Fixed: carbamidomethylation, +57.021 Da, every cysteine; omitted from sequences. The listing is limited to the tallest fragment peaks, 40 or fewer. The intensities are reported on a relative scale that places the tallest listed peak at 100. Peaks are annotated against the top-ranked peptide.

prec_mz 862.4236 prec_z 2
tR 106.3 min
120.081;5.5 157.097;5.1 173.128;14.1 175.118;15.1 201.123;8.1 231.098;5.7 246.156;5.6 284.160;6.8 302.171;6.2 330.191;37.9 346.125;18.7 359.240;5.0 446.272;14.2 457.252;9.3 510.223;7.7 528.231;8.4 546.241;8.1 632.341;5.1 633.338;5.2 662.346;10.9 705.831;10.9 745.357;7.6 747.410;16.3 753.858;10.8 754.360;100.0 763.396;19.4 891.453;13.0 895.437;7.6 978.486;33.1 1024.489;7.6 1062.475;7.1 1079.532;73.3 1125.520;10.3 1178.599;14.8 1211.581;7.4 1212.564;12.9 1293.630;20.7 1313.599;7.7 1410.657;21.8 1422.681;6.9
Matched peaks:
- 175.118: y1 +R
- 246.156: y2 +A
- 359.240: y3 +L
- 446.272: y4 +S
- 662.346: y6 +SE
- 763.396: y7 +T
- 891.453: y8 +Q
- 978.486: y9 +S
- 1079.532: y10 +T
- 1178.599: y11 +V
- 1293.630: y12 +D
- 1422.681: y13 +E
- 201.123: b2 +SL
- 302.171: b3 +T
- 546.241: b5 +ED
- 284.160: b3-18
- 528.231: b5-18
- 173.128: a2
- 231.098: internal TE
- 346.125: internal TED
Putative peptide: SLTEDVTSQTSESLAR
Estimated confidence: 99%
Other candidates: none
Mods: none | Precursor mass error: +3.2 ppm | Cleavages seen: 13 of 15 | Organism: Mycobacterium tuberculosis | Precursor neutral mass: 1722.833 Da | Stretches of unproven order: S1-L2, S11-E12

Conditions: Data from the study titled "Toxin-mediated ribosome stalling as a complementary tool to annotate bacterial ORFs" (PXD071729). Species sampled: Mycobacterium tuberculosis H37Rv. The study uses induction of the ribosome-stalling toxin VapC4 in Mycobacterium tuberculosis to find newly synthesized proteins and help annotate open reading frames. A vapC4 expression plasmid was induced (or not) with anhydrotetracycline in a parental strain and a vapBC4 deletion strain, and nascent proteins were labelled and enriched. The proteins underwent trypsin digestion. Spectrometer: Orbitrap Eclipse.